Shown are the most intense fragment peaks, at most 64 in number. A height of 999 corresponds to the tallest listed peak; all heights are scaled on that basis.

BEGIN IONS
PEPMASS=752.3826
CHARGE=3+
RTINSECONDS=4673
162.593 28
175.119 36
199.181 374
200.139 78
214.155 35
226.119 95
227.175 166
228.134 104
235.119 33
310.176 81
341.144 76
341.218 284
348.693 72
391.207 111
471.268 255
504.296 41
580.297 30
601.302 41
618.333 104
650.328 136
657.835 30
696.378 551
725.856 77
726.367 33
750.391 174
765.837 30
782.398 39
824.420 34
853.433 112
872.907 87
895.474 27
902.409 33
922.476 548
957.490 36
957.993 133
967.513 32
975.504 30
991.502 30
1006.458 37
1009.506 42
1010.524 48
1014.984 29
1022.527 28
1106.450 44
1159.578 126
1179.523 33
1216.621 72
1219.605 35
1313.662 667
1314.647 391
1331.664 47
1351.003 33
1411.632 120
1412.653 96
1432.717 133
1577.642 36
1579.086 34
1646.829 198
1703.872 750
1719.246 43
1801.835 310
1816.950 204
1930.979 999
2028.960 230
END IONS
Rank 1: IINLGPVHPGPAS[Phospho]PEPQPAGAR
Match confidence: very high
Alternative assignments: -
Modifications: phosphorylation on S13; Chemical formula: C97H156N29O31P; Mass error: +0.0 ppm; Cleavages seen: 9 of 21; Measured neutral mass: 2254.126 Da; Residues the ladder does not order: P6-H8, P9-S13, P14-E15, P16-Q17, P18-A21
Annotation:
1930.979: y(20)-H3PO4
1703.872: y(18)-H3PO4
1313.662: y(14)-H3PO4
696.378: y(7)
922.476: y(9)
199.181: a(2)
1801.835: y(18)
341.218: b(3)
471.268: y(5)
2028.960: y(20)
1816.950: y(19)-H3PO4
1646.829: y(17)-H3PO4
227.175: b(2)
1159.578: y(12)-H3PO4
1411.632: y(14)
391.207: int. GPVH
228.134: int. IN
226.119: int. PQ
872.907: y(17)^2
200.139: int. IN-CO
725.856: y(15)-H3PO4^2
348.693: y(7)^2
175.119: y(1)
235.119: int. HP
991.502: y(10)-H3PO4
765.837: y(15)-H2O^2
580.297: y(12)-H3PO4^2
1014.984: y(20)^2

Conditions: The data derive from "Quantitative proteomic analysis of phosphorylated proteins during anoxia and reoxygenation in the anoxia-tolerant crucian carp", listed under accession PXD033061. The sample is from Carassius carassius. Conditions of this sample: material: brain; extract: phosphopeptides (TiO2 enrichment). Proteins were digested with trypsin. Analysis was carried out on Q Exactive.